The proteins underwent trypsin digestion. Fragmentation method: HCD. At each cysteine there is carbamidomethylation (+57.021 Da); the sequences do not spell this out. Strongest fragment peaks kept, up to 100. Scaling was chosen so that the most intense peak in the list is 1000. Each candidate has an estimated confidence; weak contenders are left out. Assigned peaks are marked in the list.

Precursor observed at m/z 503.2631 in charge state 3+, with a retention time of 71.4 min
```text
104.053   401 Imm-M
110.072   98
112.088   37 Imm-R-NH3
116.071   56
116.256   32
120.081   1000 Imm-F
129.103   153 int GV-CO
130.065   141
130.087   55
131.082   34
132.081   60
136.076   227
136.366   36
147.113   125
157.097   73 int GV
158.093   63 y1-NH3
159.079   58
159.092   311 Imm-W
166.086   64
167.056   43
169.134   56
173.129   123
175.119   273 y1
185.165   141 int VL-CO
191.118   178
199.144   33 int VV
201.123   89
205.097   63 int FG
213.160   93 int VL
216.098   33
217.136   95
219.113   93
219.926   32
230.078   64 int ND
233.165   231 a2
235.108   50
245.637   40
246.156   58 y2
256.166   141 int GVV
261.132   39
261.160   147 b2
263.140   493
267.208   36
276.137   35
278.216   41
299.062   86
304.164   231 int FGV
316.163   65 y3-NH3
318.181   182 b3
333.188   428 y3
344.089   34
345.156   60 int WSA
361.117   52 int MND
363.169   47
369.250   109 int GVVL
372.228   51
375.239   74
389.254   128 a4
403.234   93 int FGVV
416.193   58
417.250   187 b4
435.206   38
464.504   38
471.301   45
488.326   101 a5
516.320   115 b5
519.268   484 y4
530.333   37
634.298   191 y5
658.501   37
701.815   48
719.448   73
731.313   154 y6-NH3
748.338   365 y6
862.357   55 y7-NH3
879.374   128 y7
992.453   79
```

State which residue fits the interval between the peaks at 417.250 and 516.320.
Gap: 99.070 | Match: valine (V) | Residue mass: 99.068

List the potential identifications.
IFGVVLMNDWSAR
Match confidence: near certain
Could also be: -

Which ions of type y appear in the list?
y1, y2, y3, y4, y5, y6 and y7.

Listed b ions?
b2, b3, b4 and b5.

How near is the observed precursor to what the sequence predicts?
The expected m/z is 503.2624, making the error +1.4 ppm.